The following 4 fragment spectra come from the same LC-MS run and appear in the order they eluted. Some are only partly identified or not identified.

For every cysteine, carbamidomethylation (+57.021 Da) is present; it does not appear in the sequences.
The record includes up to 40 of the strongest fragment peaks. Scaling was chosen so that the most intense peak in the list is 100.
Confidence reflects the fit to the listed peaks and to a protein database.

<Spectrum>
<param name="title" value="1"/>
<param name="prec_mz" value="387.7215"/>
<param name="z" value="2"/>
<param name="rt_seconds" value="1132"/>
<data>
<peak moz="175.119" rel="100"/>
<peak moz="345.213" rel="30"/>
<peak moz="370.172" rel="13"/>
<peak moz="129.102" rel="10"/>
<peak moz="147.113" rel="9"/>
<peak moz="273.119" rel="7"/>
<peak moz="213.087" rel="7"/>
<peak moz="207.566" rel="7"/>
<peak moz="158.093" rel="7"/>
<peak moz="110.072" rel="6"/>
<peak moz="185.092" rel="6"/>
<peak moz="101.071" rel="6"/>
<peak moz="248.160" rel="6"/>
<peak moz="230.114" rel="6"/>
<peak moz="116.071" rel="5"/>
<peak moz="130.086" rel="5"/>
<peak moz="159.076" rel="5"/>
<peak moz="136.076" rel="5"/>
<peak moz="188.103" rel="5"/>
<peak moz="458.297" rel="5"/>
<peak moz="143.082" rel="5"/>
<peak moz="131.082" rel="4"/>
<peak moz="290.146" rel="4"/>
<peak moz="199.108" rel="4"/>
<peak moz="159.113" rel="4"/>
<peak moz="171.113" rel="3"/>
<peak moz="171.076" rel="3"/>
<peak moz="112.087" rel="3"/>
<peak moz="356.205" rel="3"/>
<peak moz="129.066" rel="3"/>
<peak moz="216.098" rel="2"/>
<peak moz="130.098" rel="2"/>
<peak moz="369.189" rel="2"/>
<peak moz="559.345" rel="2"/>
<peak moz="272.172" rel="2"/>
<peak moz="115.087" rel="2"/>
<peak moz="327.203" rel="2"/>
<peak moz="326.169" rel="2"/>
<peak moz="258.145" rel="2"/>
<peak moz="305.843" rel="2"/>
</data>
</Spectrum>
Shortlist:
  NTTIPTK (0.95)
Cleavages seen: 5 of 6
Order not shown by the fragments: N1-T2
Peak annotations: y1-H2O+ at 129.102 | y1-NH3+ at 130.086 | y1+ at 147.113 | a2+ at 188.103 | b2+ at 216.098 | y2+ at 248.160 | y3-H2O+ at 327.203 | y3+ at 345.213 | y4+ at 458.297 | y5+ at 559.345

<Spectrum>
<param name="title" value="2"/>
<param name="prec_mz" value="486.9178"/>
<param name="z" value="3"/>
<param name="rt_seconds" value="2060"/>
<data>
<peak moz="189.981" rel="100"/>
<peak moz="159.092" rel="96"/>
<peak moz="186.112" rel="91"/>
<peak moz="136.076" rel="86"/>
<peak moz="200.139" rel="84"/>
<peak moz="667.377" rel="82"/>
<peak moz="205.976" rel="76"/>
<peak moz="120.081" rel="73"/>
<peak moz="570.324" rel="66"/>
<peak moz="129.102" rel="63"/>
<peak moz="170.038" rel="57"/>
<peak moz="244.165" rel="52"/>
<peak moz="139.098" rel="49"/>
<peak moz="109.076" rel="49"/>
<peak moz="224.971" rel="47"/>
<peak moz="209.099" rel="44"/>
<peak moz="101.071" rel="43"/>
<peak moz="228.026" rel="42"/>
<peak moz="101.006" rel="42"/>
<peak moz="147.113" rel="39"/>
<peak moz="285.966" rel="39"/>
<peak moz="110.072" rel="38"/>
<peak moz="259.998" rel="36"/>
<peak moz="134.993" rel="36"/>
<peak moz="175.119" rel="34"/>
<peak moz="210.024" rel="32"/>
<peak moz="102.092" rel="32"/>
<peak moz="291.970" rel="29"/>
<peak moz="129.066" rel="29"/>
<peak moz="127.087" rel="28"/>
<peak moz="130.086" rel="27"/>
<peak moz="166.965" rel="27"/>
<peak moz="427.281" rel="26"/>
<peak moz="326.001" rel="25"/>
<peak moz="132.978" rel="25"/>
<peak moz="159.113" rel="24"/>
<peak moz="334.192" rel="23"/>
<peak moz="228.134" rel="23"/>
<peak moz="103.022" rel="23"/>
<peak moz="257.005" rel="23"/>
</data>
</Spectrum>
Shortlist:
  VSWYQQPPGTAPK (0.90)
Cleavages seen: 4 of 12
Order not shown by the fragments: V1-Q6, P8-A11
Peak annotations: imm(Q) at 101.071 | y1-H2O+ at 129.102 | y1-NH3+ at 130.086 | imm(Y) at 136.076 | y1+ at 147.113 | imm(W) at 159.092 | a2+ at 159.113 | y5-H2O++ at 228.134 | y2+ at 244.165 | y7++ at 334.192 | y6+ at 570.324 | y7+ at 667.377

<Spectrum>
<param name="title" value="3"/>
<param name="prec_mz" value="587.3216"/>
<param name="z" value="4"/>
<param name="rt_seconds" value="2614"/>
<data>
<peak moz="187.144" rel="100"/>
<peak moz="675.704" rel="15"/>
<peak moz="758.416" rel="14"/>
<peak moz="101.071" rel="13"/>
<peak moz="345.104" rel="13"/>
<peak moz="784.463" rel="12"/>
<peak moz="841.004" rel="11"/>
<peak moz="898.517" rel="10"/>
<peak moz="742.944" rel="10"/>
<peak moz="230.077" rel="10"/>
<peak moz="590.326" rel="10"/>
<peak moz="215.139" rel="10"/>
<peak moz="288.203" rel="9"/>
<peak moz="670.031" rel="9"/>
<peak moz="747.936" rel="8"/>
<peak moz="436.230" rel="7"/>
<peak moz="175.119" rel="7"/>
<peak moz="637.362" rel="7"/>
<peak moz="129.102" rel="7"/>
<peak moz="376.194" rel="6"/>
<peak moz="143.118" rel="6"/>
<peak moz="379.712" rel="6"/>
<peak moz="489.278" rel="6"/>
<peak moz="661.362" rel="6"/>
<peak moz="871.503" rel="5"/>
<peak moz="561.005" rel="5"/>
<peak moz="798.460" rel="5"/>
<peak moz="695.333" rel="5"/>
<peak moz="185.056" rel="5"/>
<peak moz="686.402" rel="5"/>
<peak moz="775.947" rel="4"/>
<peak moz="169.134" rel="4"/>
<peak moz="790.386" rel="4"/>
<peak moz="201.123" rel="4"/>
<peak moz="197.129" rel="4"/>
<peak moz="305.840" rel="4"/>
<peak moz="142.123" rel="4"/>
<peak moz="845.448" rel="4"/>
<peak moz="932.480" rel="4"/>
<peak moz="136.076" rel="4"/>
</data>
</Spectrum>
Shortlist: not identified

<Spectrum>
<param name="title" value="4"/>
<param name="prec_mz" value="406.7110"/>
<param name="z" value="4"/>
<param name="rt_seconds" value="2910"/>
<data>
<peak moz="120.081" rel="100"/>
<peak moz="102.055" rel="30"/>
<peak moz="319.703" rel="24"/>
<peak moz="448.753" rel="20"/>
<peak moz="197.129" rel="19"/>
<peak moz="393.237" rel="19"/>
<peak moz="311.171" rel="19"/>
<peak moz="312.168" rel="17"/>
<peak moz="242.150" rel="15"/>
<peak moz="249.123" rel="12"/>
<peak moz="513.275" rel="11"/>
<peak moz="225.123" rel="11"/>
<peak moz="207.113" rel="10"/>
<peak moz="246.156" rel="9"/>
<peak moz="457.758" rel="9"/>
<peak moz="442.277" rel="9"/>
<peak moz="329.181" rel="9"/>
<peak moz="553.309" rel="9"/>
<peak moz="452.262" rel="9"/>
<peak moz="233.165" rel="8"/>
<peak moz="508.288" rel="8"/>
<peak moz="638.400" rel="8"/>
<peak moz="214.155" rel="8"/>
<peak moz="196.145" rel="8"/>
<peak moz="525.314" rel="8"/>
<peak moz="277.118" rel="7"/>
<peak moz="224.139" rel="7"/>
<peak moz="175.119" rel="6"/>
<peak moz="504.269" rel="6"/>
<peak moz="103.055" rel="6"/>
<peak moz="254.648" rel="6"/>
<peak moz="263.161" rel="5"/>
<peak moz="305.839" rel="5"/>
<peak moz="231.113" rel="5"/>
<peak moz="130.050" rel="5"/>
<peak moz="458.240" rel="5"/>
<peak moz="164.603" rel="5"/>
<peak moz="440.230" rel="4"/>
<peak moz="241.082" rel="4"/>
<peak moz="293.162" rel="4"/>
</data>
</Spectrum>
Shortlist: unassigned

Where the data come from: In terms of species, the sample is from Homo sapiens. Peptides were generated by digestion with trypsin. Which instrument and fragmentation? Orbitrap Eclipse and HCD.